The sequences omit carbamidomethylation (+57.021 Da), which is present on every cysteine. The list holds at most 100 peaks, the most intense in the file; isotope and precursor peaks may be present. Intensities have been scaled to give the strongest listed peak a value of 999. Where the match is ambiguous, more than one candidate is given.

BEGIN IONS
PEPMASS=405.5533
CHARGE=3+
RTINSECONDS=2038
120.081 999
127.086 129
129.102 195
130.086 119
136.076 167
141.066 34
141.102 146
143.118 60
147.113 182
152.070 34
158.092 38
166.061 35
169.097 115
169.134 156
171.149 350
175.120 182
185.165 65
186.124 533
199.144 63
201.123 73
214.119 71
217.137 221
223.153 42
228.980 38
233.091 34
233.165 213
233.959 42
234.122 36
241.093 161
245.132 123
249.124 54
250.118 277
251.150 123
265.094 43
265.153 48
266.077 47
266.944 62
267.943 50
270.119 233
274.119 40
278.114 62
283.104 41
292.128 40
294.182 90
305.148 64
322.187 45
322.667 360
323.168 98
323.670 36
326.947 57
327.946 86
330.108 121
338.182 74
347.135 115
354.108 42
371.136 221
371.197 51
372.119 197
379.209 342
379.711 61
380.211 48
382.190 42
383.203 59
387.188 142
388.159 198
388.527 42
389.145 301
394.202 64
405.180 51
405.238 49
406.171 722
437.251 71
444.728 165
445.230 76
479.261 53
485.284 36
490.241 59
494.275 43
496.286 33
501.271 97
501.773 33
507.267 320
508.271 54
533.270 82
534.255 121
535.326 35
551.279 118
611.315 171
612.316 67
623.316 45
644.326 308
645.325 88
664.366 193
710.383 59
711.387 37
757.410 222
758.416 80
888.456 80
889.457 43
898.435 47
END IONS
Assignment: NVLMLHQGFR (high)
PTMs: none; Molecular formula: C54H87N17O13S; Residues whose order the peaks leave open: N1-V2
Peak labels: imm(F) at 120.081; a2 at 186.124; y5++ at 322.667; y3 at 379.209; y4 at 507.267; y5 at 644.326; y6 at 757.410; y1 at 175.120; y7++ at 444.728; y5++ isotope at 323.168; y8++ at 501.271; y5 isotope at 645.325; y7 at 888.456; y6 isotope at 758.416; y7++ isotope at 445.230; b2 at 214.119; y4-NH3 at 490.241; y4 isotope at 508.271; y3 isotope at 380.211; y2 at 322.187; y7 isotope at 889.457; internal-MLH at 382.190; y1-NH3 at 158.092; y5++ 2nd isotope at 323.670; y8++ isotope at 501.773

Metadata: The protein sample was treated with trypsin for digestion. Acquisition: HCD on Orbitrap Exploris 480.